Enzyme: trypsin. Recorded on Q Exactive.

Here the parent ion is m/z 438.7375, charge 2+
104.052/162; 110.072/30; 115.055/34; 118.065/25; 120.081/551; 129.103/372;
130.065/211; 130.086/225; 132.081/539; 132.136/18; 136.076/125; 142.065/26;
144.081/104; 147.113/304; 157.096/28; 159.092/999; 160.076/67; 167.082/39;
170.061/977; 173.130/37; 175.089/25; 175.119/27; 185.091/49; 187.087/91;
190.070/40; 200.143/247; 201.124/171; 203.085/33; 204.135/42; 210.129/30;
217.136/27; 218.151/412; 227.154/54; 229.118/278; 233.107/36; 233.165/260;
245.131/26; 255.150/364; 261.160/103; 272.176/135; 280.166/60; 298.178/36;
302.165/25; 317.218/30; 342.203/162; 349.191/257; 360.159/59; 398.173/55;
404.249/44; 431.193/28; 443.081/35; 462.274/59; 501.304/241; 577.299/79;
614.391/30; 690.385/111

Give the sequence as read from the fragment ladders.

Taking the precursor at m/z 438.7375 with its charge of 2+, we get a neutral mass of 875.460 Da.

y series, read from the C-terminus, beginning at water plus a proton (19.018):
y1 147.113: +128.095 = K
y2 218.151: +71.038 = A
y3 349.191: +131.040 = M
y4 462.274: +113.083 = L/I
y5 577.299: +115.025 = D
y6 690.385: +113.086 = L/I
Step from the last y ion to MH+: 186.08 = W

With a calculated mass of 875.458 Da, WLDIMAK is the matched peptide. The masses do not tell L from I, so that choice is not read from the ladders.

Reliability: 0.99
Fragment matches:
ion	m/z
y1	147.113
y2	218.151
y3	349.191
y4	462.274
y5	577.299
y6	690.385
y1-H2O	129.103
y1-NH3	130.086
y2-NH3	201.124
a2	272.176
int(LDI)	342.203
int(DIM)	360.159
int(DIMA)	431.193
immonium M	104.052
immonium W	159.092
Probably co-isolated: IFLPSLGK, charge 2, m/z 437.77; its peaks: y2 204.135, b2 261.160, y3 317.218, y4 404.249, y5 501.304, y6 614.391